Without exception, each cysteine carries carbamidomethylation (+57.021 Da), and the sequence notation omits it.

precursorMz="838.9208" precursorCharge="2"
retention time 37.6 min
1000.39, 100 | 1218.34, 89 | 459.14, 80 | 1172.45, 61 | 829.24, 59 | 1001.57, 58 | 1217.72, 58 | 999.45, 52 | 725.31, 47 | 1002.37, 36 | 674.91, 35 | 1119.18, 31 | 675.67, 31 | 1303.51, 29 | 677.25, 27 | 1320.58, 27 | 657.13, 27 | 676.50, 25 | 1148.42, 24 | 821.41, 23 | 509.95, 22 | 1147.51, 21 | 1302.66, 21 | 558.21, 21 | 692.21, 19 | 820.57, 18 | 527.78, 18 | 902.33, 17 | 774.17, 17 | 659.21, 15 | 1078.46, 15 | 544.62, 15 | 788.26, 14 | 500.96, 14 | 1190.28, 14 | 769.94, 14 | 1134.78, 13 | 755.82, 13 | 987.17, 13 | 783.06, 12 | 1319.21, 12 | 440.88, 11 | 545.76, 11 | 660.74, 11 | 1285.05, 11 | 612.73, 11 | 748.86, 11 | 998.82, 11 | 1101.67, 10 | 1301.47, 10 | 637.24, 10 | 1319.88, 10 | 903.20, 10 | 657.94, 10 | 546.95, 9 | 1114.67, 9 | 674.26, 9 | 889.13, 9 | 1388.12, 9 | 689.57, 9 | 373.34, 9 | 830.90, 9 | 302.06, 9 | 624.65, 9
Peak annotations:
- y4, 459.14
- y5 +V, 558.21
- y7 +MV, 788.26
- y9 +VD, 1002.37
- y11 +GI, 1172.45
- b7, 674.91
- b8 +V, 774.17
- b9 +D, 889.13
- b11 +MV, 1119.18
- b12 +V, 1218.34
- y6 or b7-18, 657.13
Candidate: SGCSIGIVDMVVPSQK (probable)
Chemical formula: C70H121N19O24S2; Explained intensity: 28%; Bond coverage: 6 of 15

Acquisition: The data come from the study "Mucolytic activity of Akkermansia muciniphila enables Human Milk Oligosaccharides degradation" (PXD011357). Taxonomy: Akkermansia muciniphila ATCC BAA-835. Experimental condition: strain: Muc T (ATCC BAA-835); material: cells; genotype: wild type; medium: basal medium with 0.5% purified mucin; time: 15 h. The digesting enzyme was trypsin. The spectra come from LTQ Orbitrap, and fragmentation was by CID. The fragment scans are low resolution (about ±0.5 m/z).